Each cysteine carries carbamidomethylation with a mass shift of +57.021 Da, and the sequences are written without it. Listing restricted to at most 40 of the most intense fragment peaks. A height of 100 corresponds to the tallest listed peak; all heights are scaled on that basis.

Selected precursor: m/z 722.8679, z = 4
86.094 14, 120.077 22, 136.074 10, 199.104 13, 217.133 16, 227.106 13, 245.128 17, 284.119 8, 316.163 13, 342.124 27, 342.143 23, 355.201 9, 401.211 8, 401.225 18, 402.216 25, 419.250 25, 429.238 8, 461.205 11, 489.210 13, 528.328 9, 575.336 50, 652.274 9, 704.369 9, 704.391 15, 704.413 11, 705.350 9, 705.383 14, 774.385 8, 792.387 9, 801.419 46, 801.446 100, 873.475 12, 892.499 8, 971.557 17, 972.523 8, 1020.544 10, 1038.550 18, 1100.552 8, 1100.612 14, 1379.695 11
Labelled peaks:
575.336  y5
704.369  y6 +E
801.419  y7 +P
401.211  y7^2
1100.552  y10 +EGL
528.328  b5
1038.550  b9
401.225  y3-H2O
402.216  y3-NH3
316.163  PFA internal
86.094  imm. L/I
136.074  imm. Y
Possible identities:
- VPFALFESFPEDFYVEGLPEGVPFR (90%)
Chemical formula: C141H194N28O38
Mass error: +10.9 ppm
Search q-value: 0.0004
Neutral mass: 2887.442 Da

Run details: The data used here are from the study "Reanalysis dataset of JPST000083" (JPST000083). In terms of species, the sample is from Homo sapiens. The sample: strain: 414C2 induced pluripotent stem cell line; material: cells. Cleaved with trypsin. Spectrometer: TripleTOF 5600.